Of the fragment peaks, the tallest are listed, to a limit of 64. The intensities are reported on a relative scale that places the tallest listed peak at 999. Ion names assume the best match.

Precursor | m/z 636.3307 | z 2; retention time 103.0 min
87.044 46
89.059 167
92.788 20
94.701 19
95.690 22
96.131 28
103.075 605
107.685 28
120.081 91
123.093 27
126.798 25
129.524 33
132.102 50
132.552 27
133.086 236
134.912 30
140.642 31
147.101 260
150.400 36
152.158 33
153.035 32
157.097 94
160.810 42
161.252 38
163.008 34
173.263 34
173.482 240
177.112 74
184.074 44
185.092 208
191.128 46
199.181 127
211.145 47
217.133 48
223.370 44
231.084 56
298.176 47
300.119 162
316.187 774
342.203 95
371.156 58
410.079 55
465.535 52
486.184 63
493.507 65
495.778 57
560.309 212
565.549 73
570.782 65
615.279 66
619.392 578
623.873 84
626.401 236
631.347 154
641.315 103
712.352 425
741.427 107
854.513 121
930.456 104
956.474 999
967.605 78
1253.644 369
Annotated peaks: 132.102 y1 +L, 316.187 y3 +PS, 560.309 y5 +PF, 631.347 y6 +A, 930.456 y9 +PSD, 342.203 b3 +LLD, 641.315 b6 +PSD, 712.352 b7 +A, 956.474 b9 +PF, 298.176 y3-18, 199.181 a2, 300.119 internal DPS, 371.156 internal PSDA, 615.279 internal PSDAPF, 120.081 imm F
Potential peptides:
  LLDPSDAPFPSL 90%
PTMs: none; Calculated mass: 1270.6445 Da; Precursor error: +1.8 ppm; Explained intensity: 42%; Cleavages seen: 5 of 11; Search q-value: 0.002; Protein: TRAF family member-associated NF-kappa-B activator (TANK, Q92844); Position in protein: 344-355; Taxon: Homo sapiens; Order taken from the database: L1-D3, P4-D6, P8-F9, P10-S11

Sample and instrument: The sample analysed here came from Homo sapiens. Sample conditions: run type: fraction series; strain: SK-N-MC expressing HLA-A*02:01; material: cells; health: Ewing sarcoma; treatment: untreated; extract: HLA class I peptides (bb7.2 immunoprecipitation); fraction: 2. Protease: none. Instrument = Orbitrap Fusion.